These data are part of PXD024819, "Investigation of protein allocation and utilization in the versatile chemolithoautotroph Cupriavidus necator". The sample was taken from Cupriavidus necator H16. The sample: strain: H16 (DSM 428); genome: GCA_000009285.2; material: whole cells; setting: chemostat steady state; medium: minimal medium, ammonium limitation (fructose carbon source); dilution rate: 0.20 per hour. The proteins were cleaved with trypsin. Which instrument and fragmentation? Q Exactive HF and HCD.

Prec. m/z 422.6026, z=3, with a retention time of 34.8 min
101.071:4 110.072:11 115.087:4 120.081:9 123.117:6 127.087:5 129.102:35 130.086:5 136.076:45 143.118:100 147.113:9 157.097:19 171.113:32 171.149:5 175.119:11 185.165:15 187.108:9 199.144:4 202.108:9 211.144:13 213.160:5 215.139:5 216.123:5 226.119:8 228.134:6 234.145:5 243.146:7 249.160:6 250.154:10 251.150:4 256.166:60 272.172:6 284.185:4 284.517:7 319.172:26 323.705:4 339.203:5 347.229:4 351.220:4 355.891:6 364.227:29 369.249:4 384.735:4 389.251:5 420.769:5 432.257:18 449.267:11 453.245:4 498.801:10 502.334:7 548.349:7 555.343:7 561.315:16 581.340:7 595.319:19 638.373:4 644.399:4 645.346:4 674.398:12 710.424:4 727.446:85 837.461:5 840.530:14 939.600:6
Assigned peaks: 147.113: y1; 389.251: y3; 502.334: y4; 727.446: y6; 364.227: y6 2+; 840.530: y7; 420.769: y7 2+; 939.600: y8; 548.349: y10 2+; 171.113: b2; 228.134: b3; 129.102: y1-H2O; 130.086: y1-NH3; 710.424: y6-NH3; 143.118: a2; 256.166: int(VGV); 339.203: int(IPQ); 369.249: int(GVVI); 453.245: int(PQLN); 581.340: int(PQLNK); 101.071: immonium Q
What it could be:
* AVGVVIPQLNKK - 0.99
Chemical formula: C58H104N16O15; Calculated monoisotopic mass: 1264.7867 Da; Precursor error: -0.6 ppm; Matched intensity: 52%; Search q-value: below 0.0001; Protein's organism: Cupriavidus necator; Measured neutral mass: 1264.786 Da
Apparently also in the isolation window: LHGPVGIYIGSR (3+, m/z 423.57): 175.119: y1; 251.150: b2; 319.172: y3; 432.257: y4; 561.315: b6; 595.319: y5; 674.398: b7; 837.461: b8